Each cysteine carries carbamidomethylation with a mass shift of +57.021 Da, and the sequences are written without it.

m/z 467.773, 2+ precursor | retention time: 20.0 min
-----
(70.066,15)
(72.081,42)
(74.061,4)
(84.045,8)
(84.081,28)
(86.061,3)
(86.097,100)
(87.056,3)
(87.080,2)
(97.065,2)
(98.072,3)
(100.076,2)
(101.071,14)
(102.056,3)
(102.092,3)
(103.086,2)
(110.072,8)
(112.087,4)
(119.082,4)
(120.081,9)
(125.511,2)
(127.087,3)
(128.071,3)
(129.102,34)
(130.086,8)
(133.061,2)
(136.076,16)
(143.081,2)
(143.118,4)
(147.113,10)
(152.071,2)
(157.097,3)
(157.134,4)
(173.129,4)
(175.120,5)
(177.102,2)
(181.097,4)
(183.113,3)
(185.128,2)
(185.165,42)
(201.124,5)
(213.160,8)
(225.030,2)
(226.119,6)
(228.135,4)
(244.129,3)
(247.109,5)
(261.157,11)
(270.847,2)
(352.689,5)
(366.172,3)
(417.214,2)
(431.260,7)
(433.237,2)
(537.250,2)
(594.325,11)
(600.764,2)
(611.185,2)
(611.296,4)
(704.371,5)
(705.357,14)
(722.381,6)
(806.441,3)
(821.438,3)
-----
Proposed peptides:
  LVQYGLNK [99%]
Backbone bonds with an ion: 6 of 7
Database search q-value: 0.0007
Order taken from the database: G5-L6
Fragment assignments: 72.081 (imm V), 84.045 (imm Q-NH3), 84.081 (imm K-NH3), 86.097 (imm L/I), 87.056 (imm N), 101.071 (imm Q), 129.102 (y1-H2O), 130.086 (y1-NH3), 136.076 (imm Y), 147.113 (y1), 185.165 (a2), 213.160 (b2), 228.135 (int(VQ)), 244.129 (y2-NH3), 261.157 (y2), 431.260 (y4), 594.325 (y5), 705.357 (y6-NH3), 722.381 (y6), 821.438 (y7)

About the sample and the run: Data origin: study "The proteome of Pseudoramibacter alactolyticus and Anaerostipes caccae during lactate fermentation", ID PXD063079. The study's record names Anaerostipes caccae and Pseudoramibacter alactolyticus. Proteins were proteolysed with trypsin. The instrument in this experiment was Q Exactive; ions were fragmented by HCD.